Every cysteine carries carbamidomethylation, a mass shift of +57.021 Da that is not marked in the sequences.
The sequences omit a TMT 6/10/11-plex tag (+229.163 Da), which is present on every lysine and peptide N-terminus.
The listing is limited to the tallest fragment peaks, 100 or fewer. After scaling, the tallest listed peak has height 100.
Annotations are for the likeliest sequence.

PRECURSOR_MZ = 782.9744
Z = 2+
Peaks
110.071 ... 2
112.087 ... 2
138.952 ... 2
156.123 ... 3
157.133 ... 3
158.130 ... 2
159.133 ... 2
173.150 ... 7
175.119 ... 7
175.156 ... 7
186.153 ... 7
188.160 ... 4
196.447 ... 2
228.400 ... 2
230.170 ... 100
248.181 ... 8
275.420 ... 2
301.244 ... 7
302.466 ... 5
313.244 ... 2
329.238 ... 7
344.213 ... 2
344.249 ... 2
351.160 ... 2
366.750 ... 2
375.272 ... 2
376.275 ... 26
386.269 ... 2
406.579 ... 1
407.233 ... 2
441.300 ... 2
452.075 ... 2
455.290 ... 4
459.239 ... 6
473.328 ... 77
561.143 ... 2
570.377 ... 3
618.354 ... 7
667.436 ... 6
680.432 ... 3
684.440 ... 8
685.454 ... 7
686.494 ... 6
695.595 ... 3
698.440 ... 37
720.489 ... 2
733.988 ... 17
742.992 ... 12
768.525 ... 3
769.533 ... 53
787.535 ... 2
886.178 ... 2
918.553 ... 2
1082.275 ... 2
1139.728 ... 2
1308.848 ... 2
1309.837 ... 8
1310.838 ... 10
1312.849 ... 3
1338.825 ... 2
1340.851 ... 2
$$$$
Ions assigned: intact tag at 230.170, a1 at 301.244, b1 at 329.238, y1 at 376.275, y2 at 473.328, y4-H2O at 680.432, b2 at 686.494, y4 at 698.440, parent-H3PO4^2+ at 733.988, b3-H3PO4 at 769.533
Best hit: VKT[Phospho]PQPK, 99%
Elemental formula: C60[13C]12H125N13[15N]3O19P | Precursor mass error: -1.0 ppm | Explained intensity: 64% | Protein match: Histone H1.3 (H1-3, P16402) | Location: 178-184 | Species: Homo sapiens | Observed mass: 1563.934 Da | Residues the ladder does not order: P4-Q5

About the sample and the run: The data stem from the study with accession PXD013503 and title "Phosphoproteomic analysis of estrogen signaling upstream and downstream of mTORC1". Species sampled: Homo sapiens. The study examines how estrogen signaling in breast cancer cells acts upstream and downstream of mTORC1 by comparing phosphoproteomes of cells treated with estrogen alone or with estrogen plus the mTOR inhibitor rapamycin. The samples were TMT-labelled and pooled, and each run holds all conditions mixed. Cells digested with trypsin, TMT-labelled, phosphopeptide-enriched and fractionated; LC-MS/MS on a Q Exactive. The measurements were made on Q Exactive.